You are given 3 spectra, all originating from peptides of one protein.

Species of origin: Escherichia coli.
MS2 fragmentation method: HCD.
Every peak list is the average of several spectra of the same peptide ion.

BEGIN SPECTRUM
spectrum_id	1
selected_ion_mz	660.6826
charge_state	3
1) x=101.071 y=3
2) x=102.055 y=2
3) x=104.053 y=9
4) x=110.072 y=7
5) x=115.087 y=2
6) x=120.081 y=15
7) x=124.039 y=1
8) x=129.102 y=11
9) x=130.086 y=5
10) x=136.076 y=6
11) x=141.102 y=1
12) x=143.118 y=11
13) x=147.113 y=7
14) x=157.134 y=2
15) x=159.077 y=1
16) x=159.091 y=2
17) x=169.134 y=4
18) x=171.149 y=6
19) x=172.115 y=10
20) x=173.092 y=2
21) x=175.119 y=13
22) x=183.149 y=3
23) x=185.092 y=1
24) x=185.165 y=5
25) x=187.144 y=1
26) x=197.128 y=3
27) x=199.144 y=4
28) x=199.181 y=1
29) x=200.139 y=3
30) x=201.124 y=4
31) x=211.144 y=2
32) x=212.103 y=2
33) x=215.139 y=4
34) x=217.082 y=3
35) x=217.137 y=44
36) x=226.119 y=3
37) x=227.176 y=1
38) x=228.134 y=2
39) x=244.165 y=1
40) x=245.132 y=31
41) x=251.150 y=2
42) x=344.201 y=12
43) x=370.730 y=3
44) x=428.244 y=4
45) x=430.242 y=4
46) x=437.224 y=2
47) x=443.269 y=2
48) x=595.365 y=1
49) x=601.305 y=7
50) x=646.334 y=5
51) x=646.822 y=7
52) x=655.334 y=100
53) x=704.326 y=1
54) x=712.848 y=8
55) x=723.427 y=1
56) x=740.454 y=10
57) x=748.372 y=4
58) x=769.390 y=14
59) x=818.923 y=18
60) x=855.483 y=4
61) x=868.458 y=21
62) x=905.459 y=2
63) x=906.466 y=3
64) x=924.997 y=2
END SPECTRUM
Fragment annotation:
- 175.119: y1
- 740.454: y6
- 370.730: y6++
- 855.483: y7
- 428.244: y7++
- 655.334: y11++
- 712.848: y12++
- 769.390: y13++
- 818.923: y14++
- 868.458: y15++
- 924.997: y16++
- 245.132: b2
- 344.201: b3
- 443.269: b4
- 595.365: y5-NH3
- 723.427: y6-NH3
- 646.334: y11-H2O++
- 646.822: y11-NH3++
- 217.137: a2
- 171.149: int VV-CO
- 199.144: int VV
- 212.103: int PN
- 226.119: int QP
- 101.071: imm Q
- 104.053: imm M
Ranked matches:
#1 MLVVIDPNQDDQPALRR (99%)

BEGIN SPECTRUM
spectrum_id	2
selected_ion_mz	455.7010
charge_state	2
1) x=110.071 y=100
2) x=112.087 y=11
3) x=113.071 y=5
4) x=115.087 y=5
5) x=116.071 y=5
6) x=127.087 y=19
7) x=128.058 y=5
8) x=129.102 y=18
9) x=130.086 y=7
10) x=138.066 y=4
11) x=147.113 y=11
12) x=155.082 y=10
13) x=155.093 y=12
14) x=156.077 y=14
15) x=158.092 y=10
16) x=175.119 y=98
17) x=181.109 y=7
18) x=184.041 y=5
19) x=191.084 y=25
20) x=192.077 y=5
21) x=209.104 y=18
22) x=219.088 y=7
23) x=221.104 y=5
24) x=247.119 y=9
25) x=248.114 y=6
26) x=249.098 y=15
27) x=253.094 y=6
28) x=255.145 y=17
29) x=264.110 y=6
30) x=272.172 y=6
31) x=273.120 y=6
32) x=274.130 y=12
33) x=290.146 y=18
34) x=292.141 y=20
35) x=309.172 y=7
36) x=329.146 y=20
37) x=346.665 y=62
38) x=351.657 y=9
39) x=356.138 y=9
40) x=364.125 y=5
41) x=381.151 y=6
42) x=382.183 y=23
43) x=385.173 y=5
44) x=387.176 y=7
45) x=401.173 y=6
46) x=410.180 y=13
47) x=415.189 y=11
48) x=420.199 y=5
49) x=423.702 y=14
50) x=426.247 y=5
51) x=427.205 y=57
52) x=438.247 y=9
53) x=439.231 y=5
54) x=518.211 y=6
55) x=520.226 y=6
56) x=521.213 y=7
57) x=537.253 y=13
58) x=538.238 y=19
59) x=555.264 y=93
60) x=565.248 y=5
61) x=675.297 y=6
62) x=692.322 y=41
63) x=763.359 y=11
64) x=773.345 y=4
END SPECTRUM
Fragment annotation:
- 175.119: y1
- 290.146: y2
- 427.205: y3
- 555.264: y4
- 692.322: y5
- 346.665: y5++
- 763.359: y6
- 382.183: y6++
- 356.138: b3
- 158.092: y1-NH3
- 273.120: y2-NH3
- 410.180: y3-NH3
- 537.253: y4-H2O
- 538.238: y4-NH3
- 675.297: y5-NH3
- 155.082: b2-CH4SO
- 292.141: b3-CH4SO
- 420.199: b4-CH4SO
- 191.084: a2
- 423.702: parent-CH4SO++
- 181.109: int AH-CO
- 209.104: int AH
- 253.094: int HD
- 381.151: int QHD
- 518.211: int HQHD
- 110.071: imm H
- 112.087: imm R-NH3
Ranked matches:
#1 M[Oxidation]AHQHDR (99%)

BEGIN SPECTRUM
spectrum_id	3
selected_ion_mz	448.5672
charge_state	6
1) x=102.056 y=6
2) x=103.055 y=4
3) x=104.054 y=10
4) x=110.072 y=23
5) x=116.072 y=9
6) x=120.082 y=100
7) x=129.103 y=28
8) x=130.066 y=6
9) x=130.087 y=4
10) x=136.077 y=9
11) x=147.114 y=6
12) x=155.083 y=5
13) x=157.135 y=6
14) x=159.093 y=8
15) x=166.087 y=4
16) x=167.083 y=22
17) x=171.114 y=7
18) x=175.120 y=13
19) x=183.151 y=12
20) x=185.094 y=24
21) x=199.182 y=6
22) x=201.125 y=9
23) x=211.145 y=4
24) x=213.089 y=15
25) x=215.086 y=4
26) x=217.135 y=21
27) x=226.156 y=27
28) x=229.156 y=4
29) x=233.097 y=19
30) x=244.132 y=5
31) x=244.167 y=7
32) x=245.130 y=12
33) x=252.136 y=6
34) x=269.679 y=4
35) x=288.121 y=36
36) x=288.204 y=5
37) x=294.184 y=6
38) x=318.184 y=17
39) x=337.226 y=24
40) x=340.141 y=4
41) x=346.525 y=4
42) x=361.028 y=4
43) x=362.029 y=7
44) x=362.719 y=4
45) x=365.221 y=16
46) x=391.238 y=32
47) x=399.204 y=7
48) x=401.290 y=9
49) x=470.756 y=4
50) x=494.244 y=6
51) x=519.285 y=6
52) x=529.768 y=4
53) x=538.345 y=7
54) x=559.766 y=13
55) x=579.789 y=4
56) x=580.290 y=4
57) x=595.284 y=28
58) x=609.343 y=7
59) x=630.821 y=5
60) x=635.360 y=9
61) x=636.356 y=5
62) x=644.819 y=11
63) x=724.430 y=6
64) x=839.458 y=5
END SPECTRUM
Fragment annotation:
- 175.120: y1
- 288.204: y2
- 401.290: y3
- 538.345: y4
- 269.679: y4++
- 724.430: y5
- 362.719: y5++
- 839.458: y6
- 470.756: y7++
- 519.285: y8++
- 346.525: y8+++
- 559.766: b9++
- 595.284: b10++
- 644.819: b11++
- 102.056: imm E
- 104.054: imm M
- 110.072: imm H
- 120.082: imm F
- 159.093: imm W
Ranked matches:
#1 MAHQHDRLEAVIFTPTDWHLLR (99%)

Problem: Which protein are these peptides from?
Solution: Universal stress protein E (uspE, P0AAC0).

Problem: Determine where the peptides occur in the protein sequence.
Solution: MLVVIDPNQDDQPALRR (7-23), MAHQHDR (115-121), MAHQHDRLEAVIFTPTDWHLLR (115-136).

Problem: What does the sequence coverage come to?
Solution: The coverage comes to 39 of 316 residues, or 12%.